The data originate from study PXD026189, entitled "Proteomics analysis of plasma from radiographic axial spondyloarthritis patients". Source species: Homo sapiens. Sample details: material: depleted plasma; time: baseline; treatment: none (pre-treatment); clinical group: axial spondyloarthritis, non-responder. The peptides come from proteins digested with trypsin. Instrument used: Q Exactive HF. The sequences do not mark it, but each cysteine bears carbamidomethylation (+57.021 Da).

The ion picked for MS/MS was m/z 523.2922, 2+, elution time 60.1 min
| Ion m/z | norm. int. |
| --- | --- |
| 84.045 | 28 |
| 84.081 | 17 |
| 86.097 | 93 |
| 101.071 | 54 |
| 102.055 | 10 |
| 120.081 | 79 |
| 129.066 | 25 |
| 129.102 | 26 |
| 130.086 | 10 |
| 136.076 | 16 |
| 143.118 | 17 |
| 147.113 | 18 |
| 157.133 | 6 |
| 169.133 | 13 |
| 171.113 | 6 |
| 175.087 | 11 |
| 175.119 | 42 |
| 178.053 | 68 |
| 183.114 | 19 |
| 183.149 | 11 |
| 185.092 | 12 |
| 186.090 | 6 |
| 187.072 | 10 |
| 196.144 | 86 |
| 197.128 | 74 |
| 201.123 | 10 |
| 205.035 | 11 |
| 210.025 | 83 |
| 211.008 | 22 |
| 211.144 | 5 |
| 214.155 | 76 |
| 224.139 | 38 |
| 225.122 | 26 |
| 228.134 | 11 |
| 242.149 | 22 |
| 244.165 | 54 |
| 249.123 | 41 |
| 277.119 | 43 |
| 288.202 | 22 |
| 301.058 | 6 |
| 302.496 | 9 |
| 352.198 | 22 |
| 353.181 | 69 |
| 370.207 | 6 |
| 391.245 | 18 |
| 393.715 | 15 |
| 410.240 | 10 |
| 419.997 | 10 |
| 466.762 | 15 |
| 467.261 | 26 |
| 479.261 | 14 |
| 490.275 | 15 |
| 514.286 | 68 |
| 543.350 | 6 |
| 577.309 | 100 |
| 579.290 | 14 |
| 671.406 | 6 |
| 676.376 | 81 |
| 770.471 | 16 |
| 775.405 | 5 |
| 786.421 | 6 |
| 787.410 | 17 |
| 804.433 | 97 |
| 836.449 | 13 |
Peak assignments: y1 (147.113) | y5 (577.309) | y6 (676.376) | y7 (804.433) | b2 (242.149) | b3 (370.207) | y1-H2O (129.102) | y1-NH3 (130.086) | y7-NH3 (787.410) | b2-H2O (224.139) | b2-NH3 (225.122) | b3-H2O (352.198) | b3-NH3 (353.181) | a1 (101.071) | a2 (214.155) | precursor-H2O++ (514.286) | int VA-CO (143.118) | int PV-CO (169.133) | int VA (171.113) | int PV (197.128) | int QV (228.134) | immonium Q-NH3 (84.045) | immonium K-NH3 (84.081) | immonium L/I (86.097)
Best candidate: QLQVAM(diox)PVK
How sure: 0.85
Competing matches: none
Theoretical neutral mass: 1044.5638 Da
Explained intensity: 53%
Backbone bonds with an ion: 4 of 8
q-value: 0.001
Protein: Interleukin-1 receptor accessory protein (IL1RAP, Q9NPH3)
Protein's organism: Homo sapiens
Order not shown by the fragments: Q1-L2, A5-V8